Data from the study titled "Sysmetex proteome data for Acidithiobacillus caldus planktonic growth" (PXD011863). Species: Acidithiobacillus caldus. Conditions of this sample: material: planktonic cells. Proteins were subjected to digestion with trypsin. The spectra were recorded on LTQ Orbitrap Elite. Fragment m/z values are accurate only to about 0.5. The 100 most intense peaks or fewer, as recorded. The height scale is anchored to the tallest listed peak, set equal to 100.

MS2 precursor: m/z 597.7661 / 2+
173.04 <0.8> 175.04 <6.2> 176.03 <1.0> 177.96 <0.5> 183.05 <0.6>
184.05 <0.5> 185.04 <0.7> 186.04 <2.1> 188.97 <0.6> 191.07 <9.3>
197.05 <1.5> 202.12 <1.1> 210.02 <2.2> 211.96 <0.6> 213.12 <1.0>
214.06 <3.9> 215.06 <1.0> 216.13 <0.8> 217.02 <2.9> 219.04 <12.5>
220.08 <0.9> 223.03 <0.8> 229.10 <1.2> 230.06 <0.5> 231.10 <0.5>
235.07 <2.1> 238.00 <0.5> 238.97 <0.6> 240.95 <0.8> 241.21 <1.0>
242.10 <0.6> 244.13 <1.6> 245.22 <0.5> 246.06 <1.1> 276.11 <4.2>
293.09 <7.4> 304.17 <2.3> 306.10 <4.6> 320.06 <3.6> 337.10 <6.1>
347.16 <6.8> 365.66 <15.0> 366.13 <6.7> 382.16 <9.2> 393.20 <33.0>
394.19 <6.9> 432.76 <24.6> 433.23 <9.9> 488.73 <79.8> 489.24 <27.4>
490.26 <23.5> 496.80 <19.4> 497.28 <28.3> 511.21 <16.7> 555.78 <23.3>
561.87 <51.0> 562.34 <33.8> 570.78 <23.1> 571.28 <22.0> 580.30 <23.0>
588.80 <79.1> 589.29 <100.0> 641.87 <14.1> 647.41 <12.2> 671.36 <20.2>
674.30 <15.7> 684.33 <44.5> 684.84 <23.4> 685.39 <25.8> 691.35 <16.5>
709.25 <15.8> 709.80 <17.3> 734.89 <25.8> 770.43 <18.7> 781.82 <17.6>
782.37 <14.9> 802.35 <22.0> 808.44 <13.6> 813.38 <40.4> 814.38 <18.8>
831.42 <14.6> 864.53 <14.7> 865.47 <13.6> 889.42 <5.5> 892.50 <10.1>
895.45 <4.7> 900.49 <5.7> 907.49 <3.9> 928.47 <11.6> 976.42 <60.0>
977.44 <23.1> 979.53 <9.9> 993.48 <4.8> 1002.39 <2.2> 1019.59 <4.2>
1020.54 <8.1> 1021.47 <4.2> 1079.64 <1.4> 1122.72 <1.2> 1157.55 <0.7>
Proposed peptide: AFYEYQSMR
ID confidence: 99%
Theoretical neutral mass: 1193.5175 Da
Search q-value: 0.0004
Protein: Glutamate synthase large subunit (BAE27_14585, A0A1E7YJ78)
Organism: Acidithiobacillus caldus
Observed mass: 1193.518 Da
Order taken from the database: none
Ions assigned:
175.04  y1
306.10  y2
393.20  y3
684.33  y5
813.38  y6
976.42  y7
488.73  y7^2
562.34  y8^2
219.04  b2
382.16  b3
511.21  b4
674.30  b5
802.35  b6
889.42  b7
1020.54  b8
1002.39  b8-H2O
191.07  a2
588.80  precursor-H2O^2
394.19  y3 iso1
814.38  y6 iso1
977.44  y7 iso1
1021.47  b8 iso1